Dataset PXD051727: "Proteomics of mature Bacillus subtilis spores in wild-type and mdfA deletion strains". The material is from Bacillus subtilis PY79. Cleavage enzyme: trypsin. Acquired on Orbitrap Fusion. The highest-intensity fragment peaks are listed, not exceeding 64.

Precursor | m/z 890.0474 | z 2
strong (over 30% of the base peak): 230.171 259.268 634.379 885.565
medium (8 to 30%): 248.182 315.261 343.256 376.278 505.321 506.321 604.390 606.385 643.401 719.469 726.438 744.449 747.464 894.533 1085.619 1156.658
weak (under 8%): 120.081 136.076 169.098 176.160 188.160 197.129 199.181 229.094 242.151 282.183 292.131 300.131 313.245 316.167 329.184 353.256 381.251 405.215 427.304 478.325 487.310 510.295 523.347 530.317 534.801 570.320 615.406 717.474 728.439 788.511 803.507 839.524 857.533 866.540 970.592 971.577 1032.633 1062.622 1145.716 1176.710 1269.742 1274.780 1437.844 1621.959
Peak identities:
376.278	y1 +K(tmt)
505.321	y2 +E
604.390	y3 +V
717.474	y4 +L
788.511	y5 +A
885.565	y6 +P
1032.633	y7 +F
1145.716	y8 +L
343.256	b1 +(tmt)-L
506.321	b2 +Y
634.379	b3 +Q
747.464	b4 +L
894.533	b5 +F
1062.622	b7 +PA
1274.780	b9 +LV
487.310	y2-H2O
315.261	a1
478.325	a2
606.385	a3
719.469	a4
866.540	a5
169.098	internal PA
242.151	internal QL
282.183	internal PAL
292.131	internal YQ
316.167	internal FPA
381.251	internal PALV
405.215	internal YQL
510.295	internal PALVE
120.081	immonium F
136.076	immonium Y
230.171	whole tag
Peptide call: (tmt)-LYQLFPALVEK(tmt), 0.99
Modified residues: a TMT 6/10/11-plex tag on the N-terminus and a TMT 6/10/11-plex tag on K11; Molecular formula: C81[13C]8H141N15[15N]2O20; Monoisotopic mass: 1778.0748 Da; Explained intensity: 57%; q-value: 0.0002; Protein's organism: Bacillus subtilis; Order not shown by the fragments: none